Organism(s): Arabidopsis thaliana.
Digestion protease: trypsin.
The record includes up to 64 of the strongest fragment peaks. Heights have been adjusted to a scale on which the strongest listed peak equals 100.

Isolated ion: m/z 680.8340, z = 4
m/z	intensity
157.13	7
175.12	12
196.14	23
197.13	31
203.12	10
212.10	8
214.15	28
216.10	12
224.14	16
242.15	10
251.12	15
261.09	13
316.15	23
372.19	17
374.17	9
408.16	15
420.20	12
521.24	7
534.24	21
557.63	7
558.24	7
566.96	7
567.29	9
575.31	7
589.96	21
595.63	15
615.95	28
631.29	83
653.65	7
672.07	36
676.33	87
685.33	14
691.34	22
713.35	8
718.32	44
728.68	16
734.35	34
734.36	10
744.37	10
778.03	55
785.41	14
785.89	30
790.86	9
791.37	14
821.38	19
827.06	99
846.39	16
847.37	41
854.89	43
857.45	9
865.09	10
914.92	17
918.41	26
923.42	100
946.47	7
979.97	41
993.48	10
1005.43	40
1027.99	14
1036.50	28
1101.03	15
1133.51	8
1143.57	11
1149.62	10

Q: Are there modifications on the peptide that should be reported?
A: No modifications to list.

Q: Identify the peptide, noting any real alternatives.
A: QLFMELLHQRPGHQSAESPNMNR
How sure: 0.99
Lower-ranked matches: none close

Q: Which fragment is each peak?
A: y1 at 175.12; y3 at 420.20; y4 at 534.24; y5 at 631.29; y5^2 at 316.15; y6 at 718.32; y7 at 847.37; y8 at 918.41; y9 at 1005.43; y14^2 at 790.86; y15^2 at 854.89; y16^2 at 923.42; y16^3 at 615.95; y17^2 at 979.97; y17^3 at 653.65; y18^2 at 1036.50; y18^3 at 691.34; y19^2 at 1101.03; y19^3 at 734.36; y20^3 at 778.03; y21^3 at 827.06; b2 at 242.15; y10-H2O^2 at 558.24; y15-NH3^2 at 846.39; y16-NH3^2 at 914.92; y18-NH3^2 at 1027.99; b2-H2O at 224.14; b3-NH3 at 372.19; b6-H2O at 744.37; b7-H2O at 857.45; b13-H2O^2 at 785.41; b13-NH3^2 at 785.89; b17-NH3^2 at 993.48; a2 at 214.15; precursor-H2O^4 at 676.33; PN internal at 212.10; QS internal at 216.10; ME internal at 261.09; MEL internal at 374.17; FME internal at 408.16; y14^2+i at 791.37

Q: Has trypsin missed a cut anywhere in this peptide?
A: No.

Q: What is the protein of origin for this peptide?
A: GYF domain-containing protein (At1g27430, F4HSW8), residues 1172 to 1194 (not unique: other genes encoding it, 5).

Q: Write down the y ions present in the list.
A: y1, y3, y4, y5, y6, y7, y8, y9, y14, y15, y16, y17, y18, y19, y20 and y21.

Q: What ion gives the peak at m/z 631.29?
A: m/z 631.29 = y5; the last 5 residues (PNMNR), charge 1+.